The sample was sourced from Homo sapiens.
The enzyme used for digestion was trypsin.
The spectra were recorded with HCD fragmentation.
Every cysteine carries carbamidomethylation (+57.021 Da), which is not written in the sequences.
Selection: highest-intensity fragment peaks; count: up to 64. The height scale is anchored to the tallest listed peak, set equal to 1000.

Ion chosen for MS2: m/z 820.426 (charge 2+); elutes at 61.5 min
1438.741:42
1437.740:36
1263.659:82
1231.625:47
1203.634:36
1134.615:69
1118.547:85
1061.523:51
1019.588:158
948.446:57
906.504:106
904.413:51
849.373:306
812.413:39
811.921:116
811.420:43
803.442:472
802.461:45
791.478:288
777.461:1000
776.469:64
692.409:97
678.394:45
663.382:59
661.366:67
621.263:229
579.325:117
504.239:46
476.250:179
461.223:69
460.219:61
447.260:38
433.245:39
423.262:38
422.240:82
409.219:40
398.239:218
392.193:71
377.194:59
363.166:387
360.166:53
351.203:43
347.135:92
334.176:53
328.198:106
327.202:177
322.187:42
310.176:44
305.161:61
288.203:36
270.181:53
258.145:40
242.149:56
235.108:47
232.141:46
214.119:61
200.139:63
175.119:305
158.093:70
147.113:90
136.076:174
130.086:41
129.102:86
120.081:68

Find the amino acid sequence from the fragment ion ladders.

The precursor's neutral mass is 1638.837 Da, given m/z 820.426 and charge 2+.

y series read C-terminus first; origin at water plus a proton (19.018):
y1 175.119: +156.101 = R
y2 322.187: +147.068 = F
y3 409.219: +87.032 = S
y5 579.325: +170.106 = a gap that could be A + V, or G + L/I
y6 692.409: +113.084 = L/I
y7 791.478: +99.069 = V
y8 906.504: +115.026 = D
y9 1019.588: +113.084 = L/I
y10 1134.615: +115.027 = D
y11 1263.659: +129.044 = E
Between the last y ion and the whole peptide (MH+): 376.19 = unidentified residues

b ladder, read from the N-terminal end, beginning with a proton (1.007):
b(n) 377.194: +376.187 = unidentified residues
b(n) 621.263: +244.069 = a gap that could be D + E, or M(+15.99) + P
b(n) 849.373: +228.110 = a gap that could be D + L/I, or E + V, or M + P
b(n) 948.446: +99.073 = V
b(n) 1061.523: +113.077 = L/I
b(n) 1118.547: +57.024 = G
b(n) 1231.625: +113.078 = L/I
What is left from the last b ion to MH+ less water: 390.21 = unidentified residues

Reading, N- to C-terminus: <gap 376.187>EDLDVLGLSFR (unresolved stretches are given as masses). Each L may be isoleucine.

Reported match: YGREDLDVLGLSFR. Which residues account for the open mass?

376.187 Da is YGR, whose residues add up to 376.186.
Whole peptide: calculated 1638.837 Da, measured 1638.837.

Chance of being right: 0.99
Fragment annotation: y1+ = 175.119; y2+ = 322.187; y3+ = 409.219; y5+ = 579.325; y6+ = 692.409; y7+ = 791.478; y8+ = 906.504; y9+ = 1019.588; y10+ = 1134.615; y11+ = 1263.659; b3+ = 377.194; b5+ = 621.263; b7+ = 849.373; b8+ = 948.446; b9+ = 1061.523; b10+ = 1118.547; b11+ = 1231.625; y1-NH3+ = 158.093; y2-NH3+ = 305.161; y3-NH3+ = 392.193; b3-NH3+ = 360.166; a11+ = 1203.634; parent-H2O++ = 811.420; internal GLS = 258.145; internal VLG = 270.181; imm. F = 120.081; imm. Y = 136.076